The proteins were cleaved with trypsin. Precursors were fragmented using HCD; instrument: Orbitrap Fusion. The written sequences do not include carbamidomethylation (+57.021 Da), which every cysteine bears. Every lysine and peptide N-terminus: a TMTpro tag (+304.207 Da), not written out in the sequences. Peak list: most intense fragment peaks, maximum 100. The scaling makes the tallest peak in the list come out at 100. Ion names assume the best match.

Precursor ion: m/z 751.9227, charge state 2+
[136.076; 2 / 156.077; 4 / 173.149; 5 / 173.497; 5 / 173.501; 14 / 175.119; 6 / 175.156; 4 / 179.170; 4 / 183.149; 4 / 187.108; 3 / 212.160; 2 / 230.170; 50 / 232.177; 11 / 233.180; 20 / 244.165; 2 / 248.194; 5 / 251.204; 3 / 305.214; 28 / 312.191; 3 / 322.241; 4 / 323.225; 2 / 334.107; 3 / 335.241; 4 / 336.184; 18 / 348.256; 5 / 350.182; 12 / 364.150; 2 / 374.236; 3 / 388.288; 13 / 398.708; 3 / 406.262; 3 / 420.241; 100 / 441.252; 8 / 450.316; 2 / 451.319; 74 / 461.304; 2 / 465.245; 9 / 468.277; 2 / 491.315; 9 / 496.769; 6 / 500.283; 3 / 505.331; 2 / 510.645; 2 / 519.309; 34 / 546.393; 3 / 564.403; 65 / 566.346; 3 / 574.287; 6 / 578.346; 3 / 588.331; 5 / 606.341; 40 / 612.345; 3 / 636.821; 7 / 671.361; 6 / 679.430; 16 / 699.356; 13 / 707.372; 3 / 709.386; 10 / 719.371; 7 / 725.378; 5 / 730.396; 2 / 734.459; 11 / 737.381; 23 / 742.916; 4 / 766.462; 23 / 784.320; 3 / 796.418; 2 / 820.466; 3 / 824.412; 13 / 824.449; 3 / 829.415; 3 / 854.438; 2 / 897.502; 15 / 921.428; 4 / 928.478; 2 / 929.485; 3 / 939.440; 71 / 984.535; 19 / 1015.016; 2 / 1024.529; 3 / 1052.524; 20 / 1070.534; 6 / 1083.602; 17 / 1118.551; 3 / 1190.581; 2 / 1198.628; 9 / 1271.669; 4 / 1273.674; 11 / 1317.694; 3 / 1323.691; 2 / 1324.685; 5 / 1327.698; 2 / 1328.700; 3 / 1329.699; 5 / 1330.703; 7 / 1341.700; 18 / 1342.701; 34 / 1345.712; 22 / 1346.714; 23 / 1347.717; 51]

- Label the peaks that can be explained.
  451.32 → y1 +K
564.40 → y2 +L
679.43 → y3 +D
766.46 → y4 +S
897.50 → y5 +M
984.54 → y6 +S
1083.60 → y7 +V
420.24 → b1 +D
519.31 → b2 +V
606.34 → b3 +S
737.38 → b4 +M
824.41 → b5 +S
939.44 → b6 +D
1052.52 → b7 +L
546.39 → y2-H2O
588.33 → b3-H2O
719.37 → b4-H2O
921.43 → b6-H2O
491.32 → a2
578.35 → a3
709.39 → a4
796.42 → a5
1024.53 → a7
742.92 → parent-H2O 2+
187.11 → int VS
334.11 → int MSD
305.21 → intact tag

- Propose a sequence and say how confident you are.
    DVSMSDLK (99%)

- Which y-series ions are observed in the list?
  y1, y2, y3, y4, y5, y6 and y7.